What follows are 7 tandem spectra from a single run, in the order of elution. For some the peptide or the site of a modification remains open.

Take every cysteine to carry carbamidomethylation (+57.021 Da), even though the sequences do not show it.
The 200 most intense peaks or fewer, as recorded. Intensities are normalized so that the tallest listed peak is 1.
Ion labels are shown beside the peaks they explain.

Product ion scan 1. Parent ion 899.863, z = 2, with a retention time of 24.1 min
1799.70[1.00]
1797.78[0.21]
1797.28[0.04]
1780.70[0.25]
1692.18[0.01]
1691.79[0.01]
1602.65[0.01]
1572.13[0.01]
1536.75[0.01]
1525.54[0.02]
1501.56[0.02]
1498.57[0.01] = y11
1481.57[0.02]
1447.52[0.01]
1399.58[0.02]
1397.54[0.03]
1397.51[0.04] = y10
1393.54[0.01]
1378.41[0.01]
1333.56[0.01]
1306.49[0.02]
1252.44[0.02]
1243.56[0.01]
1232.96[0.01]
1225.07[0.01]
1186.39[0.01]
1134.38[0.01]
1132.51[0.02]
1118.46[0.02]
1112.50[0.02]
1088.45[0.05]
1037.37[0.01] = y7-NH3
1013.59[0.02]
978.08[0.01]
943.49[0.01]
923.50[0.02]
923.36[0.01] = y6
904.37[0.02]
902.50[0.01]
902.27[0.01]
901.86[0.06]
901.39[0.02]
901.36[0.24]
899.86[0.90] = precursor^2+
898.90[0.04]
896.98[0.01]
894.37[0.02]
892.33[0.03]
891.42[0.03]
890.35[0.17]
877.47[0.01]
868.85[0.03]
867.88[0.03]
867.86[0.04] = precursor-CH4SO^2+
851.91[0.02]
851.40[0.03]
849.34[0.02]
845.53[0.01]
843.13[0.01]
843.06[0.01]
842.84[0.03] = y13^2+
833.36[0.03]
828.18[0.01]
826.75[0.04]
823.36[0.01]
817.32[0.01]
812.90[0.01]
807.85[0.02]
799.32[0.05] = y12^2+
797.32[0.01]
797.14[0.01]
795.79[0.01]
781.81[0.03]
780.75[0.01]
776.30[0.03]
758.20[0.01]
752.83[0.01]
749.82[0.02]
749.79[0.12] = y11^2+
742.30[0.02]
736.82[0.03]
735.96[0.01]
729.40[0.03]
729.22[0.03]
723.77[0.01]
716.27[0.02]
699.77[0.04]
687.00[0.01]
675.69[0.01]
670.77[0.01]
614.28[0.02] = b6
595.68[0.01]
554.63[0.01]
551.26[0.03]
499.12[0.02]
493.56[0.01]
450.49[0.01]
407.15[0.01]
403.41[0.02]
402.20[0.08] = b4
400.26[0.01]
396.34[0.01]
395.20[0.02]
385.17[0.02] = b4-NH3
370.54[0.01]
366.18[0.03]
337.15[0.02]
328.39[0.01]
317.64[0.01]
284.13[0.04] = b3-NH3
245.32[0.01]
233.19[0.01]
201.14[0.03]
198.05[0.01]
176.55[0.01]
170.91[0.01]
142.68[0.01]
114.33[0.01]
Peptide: NSVTPDMMEEM(ox)Y(ph)KK
Reliability: 0.85
Chemical formula: C71H116N17O29PS3
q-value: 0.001

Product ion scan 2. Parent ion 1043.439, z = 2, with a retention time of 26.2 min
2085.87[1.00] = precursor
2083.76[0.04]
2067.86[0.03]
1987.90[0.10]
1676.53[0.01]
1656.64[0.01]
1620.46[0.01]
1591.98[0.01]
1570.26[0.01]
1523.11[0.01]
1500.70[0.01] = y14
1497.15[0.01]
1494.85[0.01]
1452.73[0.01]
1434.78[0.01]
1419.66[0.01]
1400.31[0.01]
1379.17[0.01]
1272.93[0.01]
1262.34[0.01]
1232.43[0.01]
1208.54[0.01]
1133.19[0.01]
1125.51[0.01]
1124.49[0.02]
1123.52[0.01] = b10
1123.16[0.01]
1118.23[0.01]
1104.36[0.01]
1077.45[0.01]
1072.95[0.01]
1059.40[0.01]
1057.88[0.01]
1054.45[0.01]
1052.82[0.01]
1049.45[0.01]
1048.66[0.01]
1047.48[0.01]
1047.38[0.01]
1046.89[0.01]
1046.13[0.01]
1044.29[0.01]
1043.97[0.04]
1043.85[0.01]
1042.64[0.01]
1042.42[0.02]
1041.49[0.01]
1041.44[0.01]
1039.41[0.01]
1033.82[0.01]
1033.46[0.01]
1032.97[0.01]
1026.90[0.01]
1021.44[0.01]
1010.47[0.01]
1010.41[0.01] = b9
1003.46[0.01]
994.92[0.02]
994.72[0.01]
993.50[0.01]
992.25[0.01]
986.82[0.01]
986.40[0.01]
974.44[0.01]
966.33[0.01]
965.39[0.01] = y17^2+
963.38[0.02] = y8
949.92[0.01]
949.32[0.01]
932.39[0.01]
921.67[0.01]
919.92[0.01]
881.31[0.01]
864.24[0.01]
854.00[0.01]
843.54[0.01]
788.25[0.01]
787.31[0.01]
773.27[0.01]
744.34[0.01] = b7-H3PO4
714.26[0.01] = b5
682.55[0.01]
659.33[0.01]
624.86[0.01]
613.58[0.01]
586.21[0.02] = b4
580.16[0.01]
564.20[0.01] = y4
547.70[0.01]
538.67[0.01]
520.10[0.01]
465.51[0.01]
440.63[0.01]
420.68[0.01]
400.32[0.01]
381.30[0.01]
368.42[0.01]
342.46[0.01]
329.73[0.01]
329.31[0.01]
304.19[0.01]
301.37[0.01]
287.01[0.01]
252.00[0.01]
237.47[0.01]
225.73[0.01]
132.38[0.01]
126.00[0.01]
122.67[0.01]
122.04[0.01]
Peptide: RFS(ph)DQAGPAIPTSNSY(ph)SK
Reliability: 0.15
Competing matches: RFS(ph)DQAGPAIPTSNSYS(ph)K 0.15; RFS(ph)DQAGPAIPTSNS(ph)YSK 0.10; RFS(ph)DQAGPAIPTS(ph)NSYSK 0.10

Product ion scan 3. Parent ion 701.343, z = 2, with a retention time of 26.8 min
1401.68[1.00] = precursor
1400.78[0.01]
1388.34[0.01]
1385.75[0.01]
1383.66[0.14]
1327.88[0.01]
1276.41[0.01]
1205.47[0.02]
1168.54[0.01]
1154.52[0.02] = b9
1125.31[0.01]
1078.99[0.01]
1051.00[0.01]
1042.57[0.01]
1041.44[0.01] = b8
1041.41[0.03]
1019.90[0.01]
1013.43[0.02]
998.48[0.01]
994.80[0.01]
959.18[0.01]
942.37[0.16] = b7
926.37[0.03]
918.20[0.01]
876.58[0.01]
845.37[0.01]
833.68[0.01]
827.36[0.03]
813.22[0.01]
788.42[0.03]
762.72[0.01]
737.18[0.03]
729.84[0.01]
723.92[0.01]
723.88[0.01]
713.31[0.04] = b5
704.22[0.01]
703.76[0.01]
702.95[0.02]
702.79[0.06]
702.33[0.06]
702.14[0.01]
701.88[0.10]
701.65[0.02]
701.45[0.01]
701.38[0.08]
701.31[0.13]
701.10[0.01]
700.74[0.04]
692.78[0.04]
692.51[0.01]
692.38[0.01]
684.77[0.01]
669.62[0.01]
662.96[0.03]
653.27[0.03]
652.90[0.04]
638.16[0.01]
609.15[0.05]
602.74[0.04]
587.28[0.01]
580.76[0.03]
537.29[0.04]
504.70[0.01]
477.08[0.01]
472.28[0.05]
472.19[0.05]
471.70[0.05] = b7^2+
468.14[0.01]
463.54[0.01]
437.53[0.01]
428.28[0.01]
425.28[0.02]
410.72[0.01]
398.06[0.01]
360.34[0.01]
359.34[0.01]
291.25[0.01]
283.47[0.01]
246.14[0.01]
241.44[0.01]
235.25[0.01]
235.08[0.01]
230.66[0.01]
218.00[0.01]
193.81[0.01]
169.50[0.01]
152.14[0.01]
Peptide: REAIY(ph)NDVLTK
Reliability: 0.90
Chemical formula: C58H97N16O22P
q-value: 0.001

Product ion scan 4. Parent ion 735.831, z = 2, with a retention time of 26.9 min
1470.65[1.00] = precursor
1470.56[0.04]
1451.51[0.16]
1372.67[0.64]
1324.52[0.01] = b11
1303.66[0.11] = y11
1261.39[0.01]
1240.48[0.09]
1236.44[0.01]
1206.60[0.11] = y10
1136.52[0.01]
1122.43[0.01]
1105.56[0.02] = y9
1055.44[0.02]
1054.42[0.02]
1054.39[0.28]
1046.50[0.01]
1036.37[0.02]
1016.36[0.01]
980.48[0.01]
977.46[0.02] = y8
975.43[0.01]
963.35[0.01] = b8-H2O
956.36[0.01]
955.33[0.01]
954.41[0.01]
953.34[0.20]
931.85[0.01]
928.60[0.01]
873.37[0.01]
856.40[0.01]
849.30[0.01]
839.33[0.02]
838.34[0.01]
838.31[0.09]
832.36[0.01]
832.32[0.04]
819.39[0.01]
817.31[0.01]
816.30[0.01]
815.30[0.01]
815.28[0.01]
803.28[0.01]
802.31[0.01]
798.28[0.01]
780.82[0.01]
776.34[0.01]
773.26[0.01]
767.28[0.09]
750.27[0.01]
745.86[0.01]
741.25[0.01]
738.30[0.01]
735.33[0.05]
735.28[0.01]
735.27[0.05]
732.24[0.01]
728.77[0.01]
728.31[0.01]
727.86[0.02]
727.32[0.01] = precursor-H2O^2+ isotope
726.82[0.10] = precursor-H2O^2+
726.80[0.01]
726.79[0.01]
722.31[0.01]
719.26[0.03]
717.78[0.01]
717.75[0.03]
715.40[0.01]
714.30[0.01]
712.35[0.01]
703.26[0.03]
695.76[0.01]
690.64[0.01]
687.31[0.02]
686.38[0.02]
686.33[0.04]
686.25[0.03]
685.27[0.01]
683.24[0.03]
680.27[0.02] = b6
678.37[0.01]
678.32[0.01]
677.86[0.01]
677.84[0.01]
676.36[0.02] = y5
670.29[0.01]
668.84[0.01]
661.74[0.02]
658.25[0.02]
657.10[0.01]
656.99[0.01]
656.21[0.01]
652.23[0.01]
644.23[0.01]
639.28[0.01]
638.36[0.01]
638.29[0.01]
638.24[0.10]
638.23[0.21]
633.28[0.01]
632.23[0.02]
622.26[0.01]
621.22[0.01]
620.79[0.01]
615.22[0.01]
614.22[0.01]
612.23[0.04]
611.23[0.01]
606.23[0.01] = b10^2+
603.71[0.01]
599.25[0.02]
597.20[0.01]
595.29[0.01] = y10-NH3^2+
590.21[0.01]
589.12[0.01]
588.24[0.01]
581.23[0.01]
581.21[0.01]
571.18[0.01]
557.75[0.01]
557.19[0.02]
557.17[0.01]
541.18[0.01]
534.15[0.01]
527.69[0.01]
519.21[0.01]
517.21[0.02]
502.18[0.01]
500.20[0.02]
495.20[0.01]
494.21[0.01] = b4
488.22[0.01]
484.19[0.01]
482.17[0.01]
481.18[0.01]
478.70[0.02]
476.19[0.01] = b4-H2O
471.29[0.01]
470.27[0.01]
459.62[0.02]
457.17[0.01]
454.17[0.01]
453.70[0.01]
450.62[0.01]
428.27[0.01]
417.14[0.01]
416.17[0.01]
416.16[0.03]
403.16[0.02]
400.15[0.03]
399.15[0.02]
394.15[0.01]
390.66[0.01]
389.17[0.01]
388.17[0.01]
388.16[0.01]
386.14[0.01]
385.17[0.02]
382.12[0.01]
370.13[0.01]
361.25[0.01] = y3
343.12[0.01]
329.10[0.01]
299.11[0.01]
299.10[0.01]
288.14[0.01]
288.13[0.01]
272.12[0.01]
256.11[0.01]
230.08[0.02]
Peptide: S(ph)PTKGEDWETLK
Reliability: 0.90
Chemical formula: C61H96N15O25P
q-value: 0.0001

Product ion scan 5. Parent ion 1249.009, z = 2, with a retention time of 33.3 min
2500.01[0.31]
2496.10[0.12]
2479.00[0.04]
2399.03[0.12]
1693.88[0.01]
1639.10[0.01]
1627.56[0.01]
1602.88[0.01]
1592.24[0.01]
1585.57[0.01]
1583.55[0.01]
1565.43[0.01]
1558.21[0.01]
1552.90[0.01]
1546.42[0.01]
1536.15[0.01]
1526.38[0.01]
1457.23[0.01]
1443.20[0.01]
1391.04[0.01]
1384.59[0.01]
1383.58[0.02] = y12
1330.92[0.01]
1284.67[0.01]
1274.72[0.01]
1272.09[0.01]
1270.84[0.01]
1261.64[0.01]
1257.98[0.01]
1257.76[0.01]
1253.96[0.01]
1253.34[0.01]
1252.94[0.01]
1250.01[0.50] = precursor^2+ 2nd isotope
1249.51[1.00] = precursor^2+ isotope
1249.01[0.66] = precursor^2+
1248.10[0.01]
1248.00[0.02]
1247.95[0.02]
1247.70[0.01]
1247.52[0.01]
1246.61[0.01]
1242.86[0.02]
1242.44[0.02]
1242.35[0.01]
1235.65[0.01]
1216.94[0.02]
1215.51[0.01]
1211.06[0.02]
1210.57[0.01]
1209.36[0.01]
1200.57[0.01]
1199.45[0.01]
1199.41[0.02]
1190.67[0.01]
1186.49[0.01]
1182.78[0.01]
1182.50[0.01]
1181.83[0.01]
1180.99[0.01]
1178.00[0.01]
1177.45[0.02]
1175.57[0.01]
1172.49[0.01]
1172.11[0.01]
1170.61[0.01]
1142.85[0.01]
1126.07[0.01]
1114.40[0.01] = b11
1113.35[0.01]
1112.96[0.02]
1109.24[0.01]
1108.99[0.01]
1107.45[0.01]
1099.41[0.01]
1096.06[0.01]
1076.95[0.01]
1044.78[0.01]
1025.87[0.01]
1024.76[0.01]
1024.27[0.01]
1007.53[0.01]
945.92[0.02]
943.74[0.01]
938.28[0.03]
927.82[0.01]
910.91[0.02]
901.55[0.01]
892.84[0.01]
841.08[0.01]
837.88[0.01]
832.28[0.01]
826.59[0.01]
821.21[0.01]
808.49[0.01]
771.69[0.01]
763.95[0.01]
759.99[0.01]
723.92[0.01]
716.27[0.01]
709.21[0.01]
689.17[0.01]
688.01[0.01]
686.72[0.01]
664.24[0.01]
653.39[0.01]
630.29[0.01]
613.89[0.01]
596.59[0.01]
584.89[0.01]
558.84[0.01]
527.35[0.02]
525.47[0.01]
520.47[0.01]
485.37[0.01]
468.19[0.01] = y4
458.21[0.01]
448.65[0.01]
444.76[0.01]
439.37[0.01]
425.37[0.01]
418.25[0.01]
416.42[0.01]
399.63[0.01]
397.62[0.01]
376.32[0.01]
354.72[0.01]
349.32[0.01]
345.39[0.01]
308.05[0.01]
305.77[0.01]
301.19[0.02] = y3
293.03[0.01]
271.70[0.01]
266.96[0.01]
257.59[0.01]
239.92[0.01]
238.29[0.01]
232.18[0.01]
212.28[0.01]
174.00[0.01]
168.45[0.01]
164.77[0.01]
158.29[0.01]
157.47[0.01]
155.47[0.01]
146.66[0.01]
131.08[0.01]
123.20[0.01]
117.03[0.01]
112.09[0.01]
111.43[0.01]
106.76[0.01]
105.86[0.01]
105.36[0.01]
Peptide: GPSSEGPEEEDGEGFSFKYS(ph)PGK
Reliability: 0.60

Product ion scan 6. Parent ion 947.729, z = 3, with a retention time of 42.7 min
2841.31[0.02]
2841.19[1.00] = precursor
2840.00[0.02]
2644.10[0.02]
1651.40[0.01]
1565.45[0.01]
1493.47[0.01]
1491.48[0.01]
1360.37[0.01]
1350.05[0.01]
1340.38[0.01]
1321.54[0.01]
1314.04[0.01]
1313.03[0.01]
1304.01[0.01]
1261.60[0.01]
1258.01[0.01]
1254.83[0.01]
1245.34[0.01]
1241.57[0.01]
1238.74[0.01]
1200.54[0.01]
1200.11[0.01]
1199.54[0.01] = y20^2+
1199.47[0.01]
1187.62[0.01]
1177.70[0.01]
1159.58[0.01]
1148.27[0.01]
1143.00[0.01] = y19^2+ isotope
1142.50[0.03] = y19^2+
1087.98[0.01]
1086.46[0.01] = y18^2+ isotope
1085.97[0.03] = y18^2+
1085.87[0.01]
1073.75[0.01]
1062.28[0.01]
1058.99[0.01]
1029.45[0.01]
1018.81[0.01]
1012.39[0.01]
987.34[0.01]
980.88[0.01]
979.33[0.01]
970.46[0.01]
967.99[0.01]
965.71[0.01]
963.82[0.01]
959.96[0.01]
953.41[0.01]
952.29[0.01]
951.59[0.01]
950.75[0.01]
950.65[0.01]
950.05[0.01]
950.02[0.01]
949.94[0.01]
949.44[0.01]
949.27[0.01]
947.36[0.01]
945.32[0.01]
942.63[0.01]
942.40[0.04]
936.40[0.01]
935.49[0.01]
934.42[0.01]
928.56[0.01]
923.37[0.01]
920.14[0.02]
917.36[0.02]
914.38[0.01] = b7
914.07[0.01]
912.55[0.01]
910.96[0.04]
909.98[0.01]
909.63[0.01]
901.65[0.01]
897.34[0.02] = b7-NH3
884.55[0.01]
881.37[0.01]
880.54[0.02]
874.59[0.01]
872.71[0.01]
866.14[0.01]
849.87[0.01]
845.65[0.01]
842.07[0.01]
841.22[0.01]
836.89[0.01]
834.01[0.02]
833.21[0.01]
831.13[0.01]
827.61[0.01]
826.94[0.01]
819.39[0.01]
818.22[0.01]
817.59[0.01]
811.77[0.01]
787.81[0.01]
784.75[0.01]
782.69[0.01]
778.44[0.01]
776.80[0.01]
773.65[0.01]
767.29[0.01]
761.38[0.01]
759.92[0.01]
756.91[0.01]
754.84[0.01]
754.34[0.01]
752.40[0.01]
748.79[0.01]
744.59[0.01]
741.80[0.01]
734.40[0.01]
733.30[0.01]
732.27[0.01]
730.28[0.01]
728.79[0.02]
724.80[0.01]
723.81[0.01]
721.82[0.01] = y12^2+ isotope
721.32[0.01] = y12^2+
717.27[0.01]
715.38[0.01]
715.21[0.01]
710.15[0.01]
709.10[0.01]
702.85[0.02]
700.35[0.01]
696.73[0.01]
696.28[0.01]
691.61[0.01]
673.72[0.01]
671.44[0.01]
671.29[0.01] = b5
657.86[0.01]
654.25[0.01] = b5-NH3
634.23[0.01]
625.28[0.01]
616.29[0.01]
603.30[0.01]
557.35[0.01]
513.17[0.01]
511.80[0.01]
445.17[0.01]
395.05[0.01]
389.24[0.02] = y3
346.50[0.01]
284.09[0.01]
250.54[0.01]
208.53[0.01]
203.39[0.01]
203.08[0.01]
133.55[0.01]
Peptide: SIY(ph)NLNEDEELTHY(ph)GQSLADIEK
Reliability: 0.40
Competing matches: SIY(ph)NLNEDEELTHYGQS(ph)LADIEK 0.10

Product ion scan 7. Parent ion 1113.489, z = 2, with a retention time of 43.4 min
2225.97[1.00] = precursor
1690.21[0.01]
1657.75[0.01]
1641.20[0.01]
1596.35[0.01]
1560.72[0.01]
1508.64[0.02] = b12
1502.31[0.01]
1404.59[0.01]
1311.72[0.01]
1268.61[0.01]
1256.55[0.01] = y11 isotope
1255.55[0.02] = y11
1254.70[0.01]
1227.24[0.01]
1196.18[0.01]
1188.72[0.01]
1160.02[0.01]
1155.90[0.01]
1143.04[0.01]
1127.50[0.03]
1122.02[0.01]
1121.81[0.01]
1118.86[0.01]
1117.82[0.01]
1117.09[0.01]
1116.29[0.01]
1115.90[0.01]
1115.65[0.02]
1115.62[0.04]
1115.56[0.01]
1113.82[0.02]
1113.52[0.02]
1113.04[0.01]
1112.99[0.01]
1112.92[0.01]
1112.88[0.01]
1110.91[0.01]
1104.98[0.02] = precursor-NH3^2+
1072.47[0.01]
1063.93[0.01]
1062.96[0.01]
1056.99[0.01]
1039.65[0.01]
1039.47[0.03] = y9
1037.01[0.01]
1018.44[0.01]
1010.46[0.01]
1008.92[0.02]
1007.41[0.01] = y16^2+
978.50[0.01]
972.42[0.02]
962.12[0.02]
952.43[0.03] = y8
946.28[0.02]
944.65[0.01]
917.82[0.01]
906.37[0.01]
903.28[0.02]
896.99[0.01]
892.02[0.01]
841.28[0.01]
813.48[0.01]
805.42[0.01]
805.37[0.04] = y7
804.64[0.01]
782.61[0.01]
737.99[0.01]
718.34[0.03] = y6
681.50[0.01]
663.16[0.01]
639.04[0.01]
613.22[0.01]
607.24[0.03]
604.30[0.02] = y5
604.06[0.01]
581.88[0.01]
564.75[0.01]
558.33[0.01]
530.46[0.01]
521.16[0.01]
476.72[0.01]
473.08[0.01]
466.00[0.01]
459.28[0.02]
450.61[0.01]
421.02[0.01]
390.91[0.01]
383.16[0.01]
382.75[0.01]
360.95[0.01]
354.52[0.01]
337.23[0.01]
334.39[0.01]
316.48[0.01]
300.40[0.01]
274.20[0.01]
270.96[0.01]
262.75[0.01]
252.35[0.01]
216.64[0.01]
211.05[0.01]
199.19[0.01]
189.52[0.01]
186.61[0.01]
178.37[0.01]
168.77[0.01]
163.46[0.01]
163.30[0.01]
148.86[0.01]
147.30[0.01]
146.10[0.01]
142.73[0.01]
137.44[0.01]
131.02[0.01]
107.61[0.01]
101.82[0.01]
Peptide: IVSWLEY(ph)ESSFSNEEAQK
Reliability: 0.60
Competing matches: IVS(ph)WLEYESSFSNEEAQK 0.25

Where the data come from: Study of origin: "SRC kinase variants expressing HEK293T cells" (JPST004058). The biological source of the sample is Homo sapiens. Recorded for this sample: strain: HEK293T; material: cell lysate; extract: TiO2 phosphopeptide enrichment. Proteins were digested with trypsin.